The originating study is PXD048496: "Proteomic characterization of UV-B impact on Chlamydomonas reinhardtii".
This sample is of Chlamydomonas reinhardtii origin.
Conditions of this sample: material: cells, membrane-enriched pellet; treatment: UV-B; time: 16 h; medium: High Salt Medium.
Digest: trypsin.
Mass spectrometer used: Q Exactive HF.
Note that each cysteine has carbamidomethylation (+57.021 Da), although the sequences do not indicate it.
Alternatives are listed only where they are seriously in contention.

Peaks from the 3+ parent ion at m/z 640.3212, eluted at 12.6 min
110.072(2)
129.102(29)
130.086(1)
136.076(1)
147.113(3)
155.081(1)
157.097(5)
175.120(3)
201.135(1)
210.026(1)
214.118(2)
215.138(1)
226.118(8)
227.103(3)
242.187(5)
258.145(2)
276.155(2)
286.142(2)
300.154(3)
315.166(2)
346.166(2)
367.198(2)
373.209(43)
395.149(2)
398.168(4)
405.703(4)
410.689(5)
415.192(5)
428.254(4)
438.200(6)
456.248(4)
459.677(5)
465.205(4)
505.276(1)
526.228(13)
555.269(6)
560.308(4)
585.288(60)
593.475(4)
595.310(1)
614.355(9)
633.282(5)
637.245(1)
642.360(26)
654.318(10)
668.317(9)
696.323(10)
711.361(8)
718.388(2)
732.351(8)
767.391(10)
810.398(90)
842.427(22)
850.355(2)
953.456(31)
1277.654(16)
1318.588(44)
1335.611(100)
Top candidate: GVGELKPGENQPQPDPEK (prob. 99%)
Modifications: none | Chemical formula: C82H131N23O30 | Monoisotopic mass: 1917.9432 Da | Explained intensity: 68% | Backbone bonds with an ion: 9 of 17 | Protein: Uncharacterized protein (CHLRE_06g259850v5, A8HXM1) | Residues: 68-85 | Measured neutral mass: 1917.942 Da | Order taken from the database: G1-V2, E4-L5, P7-Q11, P12-Q13, P14-D15
Fragment matches: 1335.611 y12; 810.398 y7; 585.288 y5; 1318.588 y12-NH3; 373.209 y3; 129.102 a2; 526.228 internal-PGENQ; 696.323 y6-NH3; 668.317 y12²⁺; 226.118 internal-QP; 438.200 internal-PQPD; 157.097 b2; 242.187 internal-LK; 456.248 b5; 398.168 internal-PGEN; 405.703 y7²⁺; 227.103 internal-PE; 300.154 internal-GEL; 147.113 y1; 214.118 b3; 276.155 y2; 258.145 y2-H2O; 130.086 y1-NH3; 155.081 internal-PG